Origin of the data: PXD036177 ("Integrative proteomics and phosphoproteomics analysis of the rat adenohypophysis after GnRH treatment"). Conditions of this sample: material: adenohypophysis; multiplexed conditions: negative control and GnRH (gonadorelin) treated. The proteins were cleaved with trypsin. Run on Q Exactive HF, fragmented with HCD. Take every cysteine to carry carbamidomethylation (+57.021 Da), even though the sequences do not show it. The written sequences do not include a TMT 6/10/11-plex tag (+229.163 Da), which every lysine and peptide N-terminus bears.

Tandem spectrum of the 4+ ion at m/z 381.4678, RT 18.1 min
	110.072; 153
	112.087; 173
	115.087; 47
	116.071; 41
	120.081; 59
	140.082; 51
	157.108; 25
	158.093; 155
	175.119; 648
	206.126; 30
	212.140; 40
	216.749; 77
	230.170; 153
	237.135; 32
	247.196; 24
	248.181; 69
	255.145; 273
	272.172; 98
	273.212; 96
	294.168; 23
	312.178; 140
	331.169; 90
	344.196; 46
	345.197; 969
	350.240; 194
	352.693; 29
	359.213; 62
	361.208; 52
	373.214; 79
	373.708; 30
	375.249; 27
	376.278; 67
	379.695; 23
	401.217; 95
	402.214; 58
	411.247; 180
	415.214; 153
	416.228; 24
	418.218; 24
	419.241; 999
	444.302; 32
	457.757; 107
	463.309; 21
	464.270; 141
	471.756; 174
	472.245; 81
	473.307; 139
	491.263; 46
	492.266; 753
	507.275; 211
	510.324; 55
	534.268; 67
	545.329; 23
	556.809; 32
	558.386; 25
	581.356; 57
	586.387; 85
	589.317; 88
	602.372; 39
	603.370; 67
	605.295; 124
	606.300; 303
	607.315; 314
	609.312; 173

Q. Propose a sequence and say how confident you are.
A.
#1 CRDPALAVVHR (confidence 99%)

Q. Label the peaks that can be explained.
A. imm. H = 110.072, imm. R-NH3 = 112.087, y1-H2O+ = 157.108, y1-NH3+ = 158.093, y1+ = 175.119, y3++ = 206.126, intact tag = 230.170, y2-H2O+ = 294.168, y2+ = 312.178, b3++ = 331.169, b4++ = 379.695, y3+ = 411.247, b5++ = 415.214, b6++ = 471.756, b7++ = 507.275, b8++ = 556.809, y5+ = 581.356